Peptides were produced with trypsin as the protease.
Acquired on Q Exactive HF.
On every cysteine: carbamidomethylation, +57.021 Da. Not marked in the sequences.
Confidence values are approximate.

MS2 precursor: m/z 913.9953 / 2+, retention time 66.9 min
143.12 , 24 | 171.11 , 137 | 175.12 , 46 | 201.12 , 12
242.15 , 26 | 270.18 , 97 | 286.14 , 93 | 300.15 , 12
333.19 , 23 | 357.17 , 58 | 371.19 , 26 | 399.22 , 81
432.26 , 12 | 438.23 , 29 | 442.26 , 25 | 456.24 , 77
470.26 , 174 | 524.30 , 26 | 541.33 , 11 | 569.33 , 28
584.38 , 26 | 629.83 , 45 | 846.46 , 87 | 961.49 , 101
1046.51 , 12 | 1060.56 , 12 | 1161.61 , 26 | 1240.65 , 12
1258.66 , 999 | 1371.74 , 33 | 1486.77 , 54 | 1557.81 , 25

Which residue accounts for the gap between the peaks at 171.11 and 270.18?
The gap is 99.07, which matches valine (V), residue mass 99.07.

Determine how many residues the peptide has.
A total of 18 residues.

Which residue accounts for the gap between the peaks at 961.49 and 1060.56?
The interval measures 99.07 and matches valine (V), residue mass 99.07.

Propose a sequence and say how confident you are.
VAVADLPTVDTALEVTGR, 99%

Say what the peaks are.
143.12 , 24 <a2+> | 171.11 , 137 <b2+> | 175.12 , 46 <y1+> | 201.12 , 12 <int. TV>
242.15 , 26 <int. AVA> | 270.18 , 97 <b3+> | 286.14 , 93 <int. VAD> | 300.15 , 12 <int. ADL>
333.19 , 23 <y3+> | 357.17 , 58 <int. AVAD> | 371.19 , 26 <n/a> | 399.22 , 81 <int. VADL>
432.26 , 12 <y4+> | 438.23 , 29 <b5-H2O+> | 442.26 , 25 <n/a> | 456.24 , 77 <b5+>
470.26 , 174 <n/a> | 524.30 , 26 <n/a> | 541.33 , 11 <a6+> | 569.33 , 28 <b6+>
584.38 , 26 <n/a> | 629.83 , 45 <y12++> | 846.46 , 87 <y8+> | 961.49 , 101 <y9+>
1046.51 , 12 <n/a> | 1060.56 , 12 <y10+> | 1161.61 , 26 <y11+> | 1240.65 , 12 <y12-H2O+>
1258.66 , 999 <y12+> | 1371.74 , 33 <y13+> | 1486.77 , 54 <y14+> | 1557.81 , 25 <y15+>

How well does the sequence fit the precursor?
The expected m/z is 913.9965, making the error -1.4 ppm.

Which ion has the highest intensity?
That peak, m/z 1258.66, is y12+: the last 12 residues (PTVDTALEVTGR), charge 1+.